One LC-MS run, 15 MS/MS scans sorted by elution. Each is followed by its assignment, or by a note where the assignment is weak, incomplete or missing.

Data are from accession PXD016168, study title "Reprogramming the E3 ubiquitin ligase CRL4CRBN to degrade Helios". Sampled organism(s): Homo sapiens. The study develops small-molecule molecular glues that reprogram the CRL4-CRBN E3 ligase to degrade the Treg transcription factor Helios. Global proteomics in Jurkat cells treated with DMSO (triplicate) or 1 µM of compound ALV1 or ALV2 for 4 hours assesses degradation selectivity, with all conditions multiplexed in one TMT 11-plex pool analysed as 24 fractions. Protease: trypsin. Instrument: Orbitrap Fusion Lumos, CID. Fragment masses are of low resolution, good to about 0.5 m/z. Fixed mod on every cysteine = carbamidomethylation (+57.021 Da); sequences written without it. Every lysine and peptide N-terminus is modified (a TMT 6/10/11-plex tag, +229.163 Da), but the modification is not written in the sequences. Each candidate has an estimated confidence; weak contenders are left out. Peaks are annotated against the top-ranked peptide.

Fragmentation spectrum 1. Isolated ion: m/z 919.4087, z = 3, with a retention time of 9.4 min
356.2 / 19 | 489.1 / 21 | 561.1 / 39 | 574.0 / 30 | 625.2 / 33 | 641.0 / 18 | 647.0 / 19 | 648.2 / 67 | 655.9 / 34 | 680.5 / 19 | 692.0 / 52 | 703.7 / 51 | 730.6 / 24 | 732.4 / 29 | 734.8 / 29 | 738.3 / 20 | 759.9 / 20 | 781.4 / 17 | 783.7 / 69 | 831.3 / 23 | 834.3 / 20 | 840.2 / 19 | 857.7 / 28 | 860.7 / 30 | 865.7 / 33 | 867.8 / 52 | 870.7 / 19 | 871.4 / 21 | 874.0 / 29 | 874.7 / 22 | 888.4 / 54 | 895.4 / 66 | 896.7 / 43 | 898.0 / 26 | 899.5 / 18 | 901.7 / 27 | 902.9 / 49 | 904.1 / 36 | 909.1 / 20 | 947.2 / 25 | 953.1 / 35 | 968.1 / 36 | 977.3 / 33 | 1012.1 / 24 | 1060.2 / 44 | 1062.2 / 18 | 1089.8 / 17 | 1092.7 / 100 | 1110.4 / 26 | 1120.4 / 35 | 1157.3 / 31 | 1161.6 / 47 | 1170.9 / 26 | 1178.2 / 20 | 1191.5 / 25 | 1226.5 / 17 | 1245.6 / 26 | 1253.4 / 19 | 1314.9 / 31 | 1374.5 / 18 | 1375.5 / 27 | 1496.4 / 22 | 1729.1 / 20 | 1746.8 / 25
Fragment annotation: nothing assigned
Peptide: unassigned

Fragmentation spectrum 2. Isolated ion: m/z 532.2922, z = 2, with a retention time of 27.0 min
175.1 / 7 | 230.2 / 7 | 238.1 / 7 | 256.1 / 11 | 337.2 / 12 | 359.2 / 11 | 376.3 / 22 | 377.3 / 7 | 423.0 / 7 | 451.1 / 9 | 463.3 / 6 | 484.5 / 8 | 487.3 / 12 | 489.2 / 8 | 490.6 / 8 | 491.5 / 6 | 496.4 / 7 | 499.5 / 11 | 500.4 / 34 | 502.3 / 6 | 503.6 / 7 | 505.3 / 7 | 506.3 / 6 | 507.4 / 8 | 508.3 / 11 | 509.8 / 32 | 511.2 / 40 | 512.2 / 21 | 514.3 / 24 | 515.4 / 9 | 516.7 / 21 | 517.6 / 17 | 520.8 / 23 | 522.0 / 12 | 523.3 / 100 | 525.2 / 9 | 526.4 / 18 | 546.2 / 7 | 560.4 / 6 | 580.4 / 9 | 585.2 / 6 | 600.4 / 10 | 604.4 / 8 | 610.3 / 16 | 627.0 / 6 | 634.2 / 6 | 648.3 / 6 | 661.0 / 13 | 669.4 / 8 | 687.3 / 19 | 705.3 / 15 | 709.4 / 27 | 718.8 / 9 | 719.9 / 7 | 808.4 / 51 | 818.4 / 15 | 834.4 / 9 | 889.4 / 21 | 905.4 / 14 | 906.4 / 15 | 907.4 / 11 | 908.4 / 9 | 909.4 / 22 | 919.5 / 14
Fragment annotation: 175.1: y1, 648.3: y6, 705.3: y7, 359.2: b1, 487.3: b3, 600.4: b4, 687.3: b5, 818.4: b6, 889.4: b7, 669.4: b5-H2O, 523.3: precursor-H2O^2
Peptide: EGALSMAR
Est. probability: 0.90
PTMs: only the fixed ones

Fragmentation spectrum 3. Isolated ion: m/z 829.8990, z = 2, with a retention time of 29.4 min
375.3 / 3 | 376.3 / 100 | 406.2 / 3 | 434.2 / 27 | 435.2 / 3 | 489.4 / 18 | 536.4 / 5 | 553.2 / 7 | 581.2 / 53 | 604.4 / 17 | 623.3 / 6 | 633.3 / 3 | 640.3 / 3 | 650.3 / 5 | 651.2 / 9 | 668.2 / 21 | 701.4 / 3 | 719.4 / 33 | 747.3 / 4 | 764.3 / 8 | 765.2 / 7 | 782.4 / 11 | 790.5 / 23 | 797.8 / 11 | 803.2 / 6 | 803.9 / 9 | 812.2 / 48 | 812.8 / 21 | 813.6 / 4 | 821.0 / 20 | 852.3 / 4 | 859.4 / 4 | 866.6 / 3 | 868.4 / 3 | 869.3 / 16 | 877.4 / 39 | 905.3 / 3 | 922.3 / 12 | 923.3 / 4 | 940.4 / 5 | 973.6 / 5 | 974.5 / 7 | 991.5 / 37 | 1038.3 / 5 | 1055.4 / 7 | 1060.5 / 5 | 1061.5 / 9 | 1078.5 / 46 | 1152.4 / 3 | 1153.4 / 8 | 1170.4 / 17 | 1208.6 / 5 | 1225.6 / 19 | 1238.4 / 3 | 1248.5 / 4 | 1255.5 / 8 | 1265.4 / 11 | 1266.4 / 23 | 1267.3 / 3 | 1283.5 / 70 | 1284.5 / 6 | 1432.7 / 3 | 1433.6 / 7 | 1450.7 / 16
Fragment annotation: nothing assigned
Peptide: not identified

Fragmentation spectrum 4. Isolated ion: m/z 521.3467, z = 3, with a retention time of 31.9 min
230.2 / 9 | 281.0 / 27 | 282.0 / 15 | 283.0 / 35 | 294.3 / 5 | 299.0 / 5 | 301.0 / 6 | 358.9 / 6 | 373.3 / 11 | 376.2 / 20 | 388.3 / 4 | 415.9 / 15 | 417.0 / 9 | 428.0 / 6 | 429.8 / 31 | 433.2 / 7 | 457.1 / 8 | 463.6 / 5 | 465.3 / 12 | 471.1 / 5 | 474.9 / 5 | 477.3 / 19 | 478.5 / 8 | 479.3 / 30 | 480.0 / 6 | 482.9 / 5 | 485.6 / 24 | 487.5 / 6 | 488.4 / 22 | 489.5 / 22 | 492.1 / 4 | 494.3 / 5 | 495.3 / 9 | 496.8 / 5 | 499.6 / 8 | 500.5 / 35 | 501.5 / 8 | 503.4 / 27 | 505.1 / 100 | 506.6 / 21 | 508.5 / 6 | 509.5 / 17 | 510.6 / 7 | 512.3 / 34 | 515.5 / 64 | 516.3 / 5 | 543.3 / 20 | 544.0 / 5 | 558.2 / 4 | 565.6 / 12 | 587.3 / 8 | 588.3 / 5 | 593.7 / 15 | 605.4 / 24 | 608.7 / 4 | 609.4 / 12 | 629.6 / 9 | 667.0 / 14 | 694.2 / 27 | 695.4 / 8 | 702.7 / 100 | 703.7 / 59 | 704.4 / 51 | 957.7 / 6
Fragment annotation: nothing assigned
Peptide: unassigned

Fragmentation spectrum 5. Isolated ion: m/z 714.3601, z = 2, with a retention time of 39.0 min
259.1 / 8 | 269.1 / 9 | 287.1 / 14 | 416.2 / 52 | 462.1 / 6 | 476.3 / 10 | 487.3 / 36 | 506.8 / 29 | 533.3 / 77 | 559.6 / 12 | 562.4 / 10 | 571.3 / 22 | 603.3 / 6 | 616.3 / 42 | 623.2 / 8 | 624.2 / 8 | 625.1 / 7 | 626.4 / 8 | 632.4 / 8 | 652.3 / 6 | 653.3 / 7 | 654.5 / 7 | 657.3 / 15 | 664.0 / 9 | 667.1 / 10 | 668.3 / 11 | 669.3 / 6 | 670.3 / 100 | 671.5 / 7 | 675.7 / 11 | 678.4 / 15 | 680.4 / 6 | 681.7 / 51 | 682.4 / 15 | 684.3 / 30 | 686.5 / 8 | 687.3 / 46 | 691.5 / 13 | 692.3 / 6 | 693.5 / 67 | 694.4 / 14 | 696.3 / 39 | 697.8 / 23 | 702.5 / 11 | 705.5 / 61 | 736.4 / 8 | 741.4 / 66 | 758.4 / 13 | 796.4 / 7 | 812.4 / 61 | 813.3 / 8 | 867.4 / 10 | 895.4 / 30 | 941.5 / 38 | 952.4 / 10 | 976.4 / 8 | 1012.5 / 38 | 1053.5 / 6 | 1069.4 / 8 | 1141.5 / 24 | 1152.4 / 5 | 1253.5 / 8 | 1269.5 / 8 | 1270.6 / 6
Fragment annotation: nothing assigned
Peptide: no confident match

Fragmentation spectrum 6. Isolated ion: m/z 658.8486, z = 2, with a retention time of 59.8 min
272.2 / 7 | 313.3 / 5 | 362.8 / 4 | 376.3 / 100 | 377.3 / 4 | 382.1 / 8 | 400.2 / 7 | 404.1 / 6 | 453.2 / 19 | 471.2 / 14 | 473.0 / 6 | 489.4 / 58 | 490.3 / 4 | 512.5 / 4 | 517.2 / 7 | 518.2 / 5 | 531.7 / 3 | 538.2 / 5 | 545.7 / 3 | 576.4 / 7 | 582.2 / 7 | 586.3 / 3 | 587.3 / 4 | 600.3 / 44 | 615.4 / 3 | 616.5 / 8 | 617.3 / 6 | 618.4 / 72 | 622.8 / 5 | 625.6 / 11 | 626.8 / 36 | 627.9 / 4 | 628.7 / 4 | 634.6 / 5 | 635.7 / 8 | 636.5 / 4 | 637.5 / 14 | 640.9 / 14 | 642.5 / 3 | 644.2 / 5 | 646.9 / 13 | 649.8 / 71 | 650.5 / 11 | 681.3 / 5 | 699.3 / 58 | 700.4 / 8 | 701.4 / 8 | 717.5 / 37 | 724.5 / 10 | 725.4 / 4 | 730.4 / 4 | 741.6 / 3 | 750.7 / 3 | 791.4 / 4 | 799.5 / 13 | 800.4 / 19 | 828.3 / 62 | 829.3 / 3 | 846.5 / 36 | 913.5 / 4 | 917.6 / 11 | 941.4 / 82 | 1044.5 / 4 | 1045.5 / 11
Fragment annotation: nothing assigned
Peptide: no reliable match

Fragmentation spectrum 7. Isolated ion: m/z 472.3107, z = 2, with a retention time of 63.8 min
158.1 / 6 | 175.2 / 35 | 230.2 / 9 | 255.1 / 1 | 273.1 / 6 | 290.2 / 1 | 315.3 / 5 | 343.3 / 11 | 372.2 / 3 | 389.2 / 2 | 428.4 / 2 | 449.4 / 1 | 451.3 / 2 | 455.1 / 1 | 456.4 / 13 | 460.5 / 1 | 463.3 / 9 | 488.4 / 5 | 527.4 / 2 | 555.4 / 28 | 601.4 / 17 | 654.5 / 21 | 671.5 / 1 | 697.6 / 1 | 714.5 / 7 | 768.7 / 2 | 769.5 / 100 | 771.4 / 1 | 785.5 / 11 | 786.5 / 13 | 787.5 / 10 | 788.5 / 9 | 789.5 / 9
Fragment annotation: nothing assigned
Peptide: unknown

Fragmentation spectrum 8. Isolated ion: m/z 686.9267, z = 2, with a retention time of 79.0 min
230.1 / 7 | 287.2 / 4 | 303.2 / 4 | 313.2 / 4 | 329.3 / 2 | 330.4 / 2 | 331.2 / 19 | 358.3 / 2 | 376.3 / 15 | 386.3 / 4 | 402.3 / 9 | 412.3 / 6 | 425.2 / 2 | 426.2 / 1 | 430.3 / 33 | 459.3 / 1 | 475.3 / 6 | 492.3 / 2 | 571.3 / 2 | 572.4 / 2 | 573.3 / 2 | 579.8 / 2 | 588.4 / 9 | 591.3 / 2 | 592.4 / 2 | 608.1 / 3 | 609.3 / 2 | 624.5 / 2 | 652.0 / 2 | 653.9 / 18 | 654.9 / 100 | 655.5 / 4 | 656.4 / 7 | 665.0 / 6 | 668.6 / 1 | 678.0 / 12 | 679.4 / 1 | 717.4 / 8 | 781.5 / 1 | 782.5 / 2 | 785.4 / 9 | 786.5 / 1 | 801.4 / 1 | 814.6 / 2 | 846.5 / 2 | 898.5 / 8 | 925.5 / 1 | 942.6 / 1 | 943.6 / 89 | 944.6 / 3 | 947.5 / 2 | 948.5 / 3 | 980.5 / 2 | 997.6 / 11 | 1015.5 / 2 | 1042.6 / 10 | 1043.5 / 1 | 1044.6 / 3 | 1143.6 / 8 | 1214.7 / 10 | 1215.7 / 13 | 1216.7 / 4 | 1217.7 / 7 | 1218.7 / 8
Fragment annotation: nothing assigned
Peptide: none found

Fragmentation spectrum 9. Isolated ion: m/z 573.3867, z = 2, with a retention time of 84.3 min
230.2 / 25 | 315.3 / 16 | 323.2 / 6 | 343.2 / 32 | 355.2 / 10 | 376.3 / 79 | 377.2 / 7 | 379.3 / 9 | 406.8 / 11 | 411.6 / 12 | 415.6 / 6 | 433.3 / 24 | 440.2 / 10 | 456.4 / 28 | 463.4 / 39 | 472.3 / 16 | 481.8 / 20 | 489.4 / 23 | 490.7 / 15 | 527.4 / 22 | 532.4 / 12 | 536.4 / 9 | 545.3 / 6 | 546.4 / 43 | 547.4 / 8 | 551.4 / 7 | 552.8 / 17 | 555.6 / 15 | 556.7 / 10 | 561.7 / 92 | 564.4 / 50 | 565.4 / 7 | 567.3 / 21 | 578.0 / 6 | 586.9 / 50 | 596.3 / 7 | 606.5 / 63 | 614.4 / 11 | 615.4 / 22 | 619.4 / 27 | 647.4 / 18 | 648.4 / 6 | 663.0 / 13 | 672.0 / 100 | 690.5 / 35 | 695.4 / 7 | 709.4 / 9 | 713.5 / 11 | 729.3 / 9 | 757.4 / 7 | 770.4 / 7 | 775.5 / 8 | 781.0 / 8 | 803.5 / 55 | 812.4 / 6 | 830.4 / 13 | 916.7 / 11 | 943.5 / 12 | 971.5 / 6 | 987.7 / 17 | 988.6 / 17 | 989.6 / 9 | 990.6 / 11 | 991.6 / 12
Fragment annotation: 376.3: y1, 433.3: y2, 532.4: y3, 619.4: y4, 690.5: y5, 803.5: y6, 343.2: b1, 456.4: b2, 527.4: b3, 614.4: b4, 713.5: b5, 770.4: b6, 596.3: b4-H2O, 695.4: b5-H2O, 315.3: a1, 564.4: precursor-H2O^2, 377.2: y1 iso1
Peptide: ILASVGK
Est. probability: 0.75
Alternatives: LLASVGK 0.15
I/L variants: identical fragment masses.

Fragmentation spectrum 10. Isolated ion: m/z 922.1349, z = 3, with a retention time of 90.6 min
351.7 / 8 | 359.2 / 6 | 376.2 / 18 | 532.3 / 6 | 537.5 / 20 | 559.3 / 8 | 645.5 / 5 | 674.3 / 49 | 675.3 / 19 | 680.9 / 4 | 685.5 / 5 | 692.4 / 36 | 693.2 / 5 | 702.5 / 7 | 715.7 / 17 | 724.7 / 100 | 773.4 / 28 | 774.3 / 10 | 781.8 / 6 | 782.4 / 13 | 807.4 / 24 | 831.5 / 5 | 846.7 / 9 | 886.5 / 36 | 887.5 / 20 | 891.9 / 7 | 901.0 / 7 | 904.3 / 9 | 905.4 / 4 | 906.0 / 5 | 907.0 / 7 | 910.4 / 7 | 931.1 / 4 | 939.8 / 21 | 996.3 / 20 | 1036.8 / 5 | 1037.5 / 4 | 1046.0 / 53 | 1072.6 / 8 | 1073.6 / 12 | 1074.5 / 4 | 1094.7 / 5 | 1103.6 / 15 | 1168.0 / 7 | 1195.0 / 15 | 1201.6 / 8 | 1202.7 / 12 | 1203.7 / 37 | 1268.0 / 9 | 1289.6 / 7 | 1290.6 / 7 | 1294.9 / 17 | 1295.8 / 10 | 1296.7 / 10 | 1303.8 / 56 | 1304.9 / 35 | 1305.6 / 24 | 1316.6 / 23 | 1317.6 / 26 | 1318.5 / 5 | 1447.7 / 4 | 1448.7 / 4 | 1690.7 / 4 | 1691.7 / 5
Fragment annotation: 376.2: y1, 532.3: y2, 702.5: y4, 351.7: y4^2, 831.5: y5, 1073.6: y7, 537.5: y7^2, 1202.7: y8, 1289.6: y9, 680.9: y10^2, 1447.7: y11, 724.7: y11^2, 1691.7: y13, 846.7: y13^2, 939.8: y14^2, 996.3: y15^2, 1046.0: y16^2, 359.2: b1, 559.3: b3, 674.3: b4, 773.4: b5, 886.5: b6, 1072.6: b7, 1201.6: b8, 1316.6: b9, 1690.7: b13, 685.5: y4-NH3, 675.3: b4 iso1, 774.3: b5 iso1, 887.5: b6 iso1, 1074.5: y7 iso1, 1290.6: y9 iso1, 1448.7: y11 iso1
Peptide: EAEDVIWEDSASENQEGLRK picked at isotope +1
Est. probability: 0.90
PTMs: only the fixed ones

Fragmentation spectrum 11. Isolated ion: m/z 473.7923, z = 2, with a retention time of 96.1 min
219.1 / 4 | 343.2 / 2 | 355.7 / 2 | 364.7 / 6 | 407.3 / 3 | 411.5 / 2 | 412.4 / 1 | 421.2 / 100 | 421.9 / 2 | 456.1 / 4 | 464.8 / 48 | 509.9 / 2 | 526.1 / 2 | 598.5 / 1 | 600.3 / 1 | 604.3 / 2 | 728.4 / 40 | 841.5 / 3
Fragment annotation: 219.1: y2, 604.3: y6, 343.2: b1, 600.3: b4, 728.4: b5, 841.5: b6, 464.8: precursor-H2O^2
Peptide: LLGSQLS
Est. probability: 0.90
PTMs: only the fixed ones

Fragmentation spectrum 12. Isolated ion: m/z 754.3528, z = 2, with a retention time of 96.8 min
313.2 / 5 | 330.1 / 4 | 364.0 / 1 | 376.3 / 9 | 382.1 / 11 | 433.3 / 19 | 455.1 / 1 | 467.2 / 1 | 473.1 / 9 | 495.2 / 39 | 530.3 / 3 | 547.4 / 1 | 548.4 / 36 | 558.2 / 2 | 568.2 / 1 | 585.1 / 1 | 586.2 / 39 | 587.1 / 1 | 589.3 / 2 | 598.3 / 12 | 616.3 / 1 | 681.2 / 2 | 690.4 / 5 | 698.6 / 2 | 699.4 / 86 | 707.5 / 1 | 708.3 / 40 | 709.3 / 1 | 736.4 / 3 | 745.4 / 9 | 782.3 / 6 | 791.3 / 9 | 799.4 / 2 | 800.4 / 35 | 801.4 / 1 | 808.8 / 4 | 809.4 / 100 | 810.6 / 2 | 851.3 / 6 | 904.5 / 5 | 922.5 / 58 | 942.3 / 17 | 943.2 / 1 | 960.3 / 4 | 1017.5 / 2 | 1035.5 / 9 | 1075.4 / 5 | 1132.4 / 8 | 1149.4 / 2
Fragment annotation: nothing assigned
Peptide: no confident match

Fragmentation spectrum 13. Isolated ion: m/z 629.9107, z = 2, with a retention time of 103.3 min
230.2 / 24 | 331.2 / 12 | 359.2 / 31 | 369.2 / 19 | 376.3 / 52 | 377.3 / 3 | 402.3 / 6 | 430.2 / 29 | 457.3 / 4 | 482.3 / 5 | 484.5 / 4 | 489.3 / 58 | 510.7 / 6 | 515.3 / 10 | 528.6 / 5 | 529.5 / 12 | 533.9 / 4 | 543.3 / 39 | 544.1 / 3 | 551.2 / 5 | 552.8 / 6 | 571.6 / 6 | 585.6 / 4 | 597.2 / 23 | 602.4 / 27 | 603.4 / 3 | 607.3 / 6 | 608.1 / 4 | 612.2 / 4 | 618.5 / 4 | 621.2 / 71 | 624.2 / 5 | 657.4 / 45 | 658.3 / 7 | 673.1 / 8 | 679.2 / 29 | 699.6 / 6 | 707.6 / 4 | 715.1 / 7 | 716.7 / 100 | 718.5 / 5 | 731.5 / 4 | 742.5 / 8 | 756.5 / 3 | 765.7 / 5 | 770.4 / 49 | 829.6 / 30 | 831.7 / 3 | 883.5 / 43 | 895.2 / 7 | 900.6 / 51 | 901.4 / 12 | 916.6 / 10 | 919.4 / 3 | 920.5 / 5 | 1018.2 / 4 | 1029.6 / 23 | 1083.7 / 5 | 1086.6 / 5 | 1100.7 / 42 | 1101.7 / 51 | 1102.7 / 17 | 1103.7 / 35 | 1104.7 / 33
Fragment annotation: 376.3: y1, 489.3: y2, 602.4: y3, 829.6: y5, 900.6: y6, 359.2: b1, 430.2: b2, 543.3: b3, 657.4: b4, 770.4: b5, 883.5: b6, 331.2: a1, 402.3: a2, 515.3: a3, 742.5: a5, 621.2: precursor-H2O^2, 377.3: y1 iso1, 603.4: y3 iso1, 658.3: b4 iso1, 901.4: y6 iso1
Peptide: EALNILK
Est. probability: 0.60
Alternatives: EAINLLK 0.25
I/L variants: identical fragment masses.

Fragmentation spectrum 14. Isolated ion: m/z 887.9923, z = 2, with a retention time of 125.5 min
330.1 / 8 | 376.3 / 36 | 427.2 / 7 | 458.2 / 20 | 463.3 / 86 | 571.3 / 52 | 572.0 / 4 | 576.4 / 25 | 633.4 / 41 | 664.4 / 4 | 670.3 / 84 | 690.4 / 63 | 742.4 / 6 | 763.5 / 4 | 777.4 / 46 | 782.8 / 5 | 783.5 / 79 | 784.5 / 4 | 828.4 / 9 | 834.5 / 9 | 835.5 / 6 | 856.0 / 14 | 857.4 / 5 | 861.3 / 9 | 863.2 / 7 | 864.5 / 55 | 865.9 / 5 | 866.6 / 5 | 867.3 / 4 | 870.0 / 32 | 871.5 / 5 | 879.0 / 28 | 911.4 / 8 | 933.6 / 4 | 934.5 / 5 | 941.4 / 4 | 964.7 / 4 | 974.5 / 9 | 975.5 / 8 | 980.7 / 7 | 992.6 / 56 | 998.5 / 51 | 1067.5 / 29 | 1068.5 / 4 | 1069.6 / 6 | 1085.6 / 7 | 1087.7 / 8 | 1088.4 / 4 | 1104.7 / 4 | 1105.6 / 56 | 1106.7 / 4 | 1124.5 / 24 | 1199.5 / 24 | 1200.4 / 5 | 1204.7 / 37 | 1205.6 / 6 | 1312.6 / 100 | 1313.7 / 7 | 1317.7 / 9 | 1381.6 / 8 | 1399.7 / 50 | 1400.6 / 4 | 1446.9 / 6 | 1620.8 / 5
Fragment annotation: 376.3: y1, 463.3: y2, 664.4: y5, 777.4: y6, 834.5: y7, 1317.7: y11, 458.2: b2, 941.4: b6, 998.5: b7, 1312.6: b11, 1399.7: b12, 1381.6: b12-H2O, 879.0: precursor-H2O^2, 1313.7: b11 iso1, 1400.6: b12 iso1
Peptide: DLWAPEGIGSGSK
Est. probability: 0.30

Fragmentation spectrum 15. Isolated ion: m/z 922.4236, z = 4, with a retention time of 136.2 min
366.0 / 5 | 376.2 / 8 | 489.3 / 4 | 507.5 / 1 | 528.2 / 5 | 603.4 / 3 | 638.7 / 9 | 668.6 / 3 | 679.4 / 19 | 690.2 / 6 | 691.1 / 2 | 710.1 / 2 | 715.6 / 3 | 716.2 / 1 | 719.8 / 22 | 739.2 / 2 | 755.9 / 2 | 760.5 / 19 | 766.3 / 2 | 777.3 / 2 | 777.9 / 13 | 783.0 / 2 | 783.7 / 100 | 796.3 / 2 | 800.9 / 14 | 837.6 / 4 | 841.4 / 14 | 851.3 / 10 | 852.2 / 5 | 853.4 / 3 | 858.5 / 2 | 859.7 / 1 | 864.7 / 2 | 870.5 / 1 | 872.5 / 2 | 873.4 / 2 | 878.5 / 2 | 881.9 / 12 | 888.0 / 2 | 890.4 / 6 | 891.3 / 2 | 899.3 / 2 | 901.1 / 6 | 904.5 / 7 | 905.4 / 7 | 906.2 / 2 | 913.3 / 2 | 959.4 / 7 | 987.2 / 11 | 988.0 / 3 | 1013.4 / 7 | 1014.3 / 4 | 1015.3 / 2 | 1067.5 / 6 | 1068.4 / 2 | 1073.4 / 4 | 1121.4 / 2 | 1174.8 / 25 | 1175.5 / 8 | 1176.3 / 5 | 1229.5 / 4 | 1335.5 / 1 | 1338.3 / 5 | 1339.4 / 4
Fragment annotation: nothing assigned
Peptide: not identified